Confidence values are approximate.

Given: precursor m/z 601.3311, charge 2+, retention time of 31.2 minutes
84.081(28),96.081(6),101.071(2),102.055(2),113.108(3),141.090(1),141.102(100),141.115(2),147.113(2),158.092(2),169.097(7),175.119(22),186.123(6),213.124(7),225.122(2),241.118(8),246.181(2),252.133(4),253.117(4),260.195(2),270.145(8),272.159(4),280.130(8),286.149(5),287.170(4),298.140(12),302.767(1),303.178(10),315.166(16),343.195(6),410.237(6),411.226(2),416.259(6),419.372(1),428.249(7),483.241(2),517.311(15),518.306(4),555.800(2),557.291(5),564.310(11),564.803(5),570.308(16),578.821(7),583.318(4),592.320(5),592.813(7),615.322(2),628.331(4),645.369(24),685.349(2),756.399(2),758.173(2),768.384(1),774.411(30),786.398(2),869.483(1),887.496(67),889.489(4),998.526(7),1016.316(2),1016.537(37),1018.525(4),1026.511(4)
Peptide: K(+57.02)ELEQTIQR [possible]; alternatively (+57.02)-KELEQTIQR [unlikely]
These differ only in where the modification sits.
Neutral mass: 1200.648 Da
Interpreted peaks for the first candidate: 175.119 y1 | 303.178 y2 | 416.259 y3 | 517.311 y4 | 645.369 y5 | 774.411 y6 | 887.496 y7 | 1016.537 y8 | 315.166 b2 | 428.249 b3 | 557.291 b4 | 685.349 b5 | 786.398 b6 | 158.092 y1-NH3 | 286.149 y2-NH3 | 756.399 y6-H2O | 869.483 y7-H2O | 998.526 y8-H2O | 298.140 b2-NH3 | 410.237 b3-H2O | 411.226 b3-NH3 | 270.145 b4-H2O²⁺ | 768.384 b6-H2O | 287.170 a2 | 592.320 prec-H2O²⁺ | 592.813 prec-NH3²⁺ | 343.195 internal QTI | 101.071 Imm-Q | 102.055 Imm-E

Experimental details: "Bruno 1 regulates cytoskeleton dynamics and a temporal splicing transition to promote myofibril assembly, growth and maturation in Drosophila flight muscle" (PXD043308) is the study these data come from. Species of origin: Drosophila melanogaster. The sample: material: flight muscle. The proteins underwent trypsin digestion. The instrument was Q Exactive HF, and the fragmentation method was HCD.